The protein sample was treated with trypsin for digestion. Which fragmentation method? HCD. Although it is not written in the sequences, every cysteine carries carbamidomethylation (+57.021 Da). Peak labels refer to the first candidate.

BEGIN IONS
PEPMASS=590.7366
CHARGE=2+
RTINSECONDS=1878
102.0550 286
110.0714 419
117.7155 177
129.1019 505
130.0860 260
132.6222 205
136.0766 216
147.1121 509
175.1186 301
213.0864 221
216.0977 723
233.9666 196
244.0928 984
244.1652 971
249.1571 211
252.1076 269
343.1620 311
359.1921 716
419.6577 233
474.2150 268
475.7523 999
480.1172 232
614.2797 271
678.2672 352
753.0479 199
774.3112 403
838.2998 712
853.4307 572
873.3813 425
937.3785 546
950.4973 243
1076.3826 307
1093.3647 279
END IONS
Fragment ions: 102.06 is Imm-E, 129.10 is y1-H2O, 130.09 is y1-NH3, 147.11 is y1, 213.09 is int. DP, 216.10 is a2, 244.09 is b2, 343.16 is b3, 359.19 is y3, 419.66 is y7++, 474.22 is y4, 614.28 is y6-CH4SO, 678.27 is y6, 774.31 is y7-CH4SO, 838.30 is y7, 873.38 is y8-CH4SO, 937.38 is y8
First choice: NEVCGM[Oxidation]DPDK - secure
Formula: C45H73N13O20S2 | Monoisotopic mass: 1179.4536 Da | Precursor error: +4.3 ppm | Backbone bonds with an ion: 6 of 9 | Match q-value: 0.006 | Residues whose order the peaks leave open: N1-E2, G5-M6, P8-D9